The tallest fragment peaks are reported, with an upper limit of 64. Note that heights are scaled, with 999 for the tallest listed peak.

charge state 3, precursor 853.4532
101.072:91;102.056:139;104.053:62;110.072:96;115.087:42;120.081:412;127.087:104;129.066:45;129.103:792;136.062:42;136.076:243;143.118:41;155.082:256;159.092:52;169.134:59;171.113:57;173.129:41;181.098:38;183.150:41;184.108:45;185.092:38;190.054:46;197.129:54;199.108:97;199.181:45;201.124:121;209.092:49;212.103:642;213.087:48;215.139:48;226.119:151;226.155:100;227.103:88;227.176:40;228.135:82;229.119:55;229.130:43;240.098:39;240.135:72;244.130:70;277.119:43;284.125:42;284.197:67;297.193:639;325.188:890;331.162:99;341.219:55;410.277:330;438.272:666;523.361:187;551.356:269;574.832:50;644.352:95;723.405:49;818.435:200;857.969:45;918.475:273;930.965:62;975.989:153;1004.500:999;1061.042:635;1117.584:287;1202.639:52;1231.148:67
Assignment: PGGLLLGDEAPNFEANTTIGRIRF
Reliability: high
Other candidates: none
Modified residues: none; Theoretical neutral mass: 2557.3289 Da; Precursor mass error: +3.5 ppm; Bond coverage: 10 of 23; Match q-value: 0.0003; Neutral mass: 2557.338 Da
Fragment annotation:
y10^2	574.832
y14^2	818.435
y16^2	918.475
y17^2	975.989
y18^2	1004.500
y19^2	1061.042
y20^2	1117.584
y22^2	1202.639
y23^2	1231.148
b2	155.082
b3	212.103
b4	325.188
b5	438.272
b6	551.356
b8	723.405
a2	127.087
a3	184.108
a4	297.193
a5	410.277
a6	523.361
internal GL-CO	143.118
internal GL	171.113
internal TI-H2O	197.129
internal LL-CO	199.181
internal TI	215.139
internal LL	227.176
internal GGL	228.135
internal FE	277.119
internal GLL	284.197
internal GGLL	341.219
imm E	102.056
imm F	120.081

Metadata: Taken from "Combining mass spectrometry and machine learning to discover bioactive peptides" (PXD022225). The sample is from Mus musculus. Sample details: material: brain; strain: C57BL/KS; genotype: Lepr db/+; health: lean control; time: age 15 weeks. Keep in mind that nobody digested this sample with a protease before measuring it. The spectra were recorded with HCD fragmentation.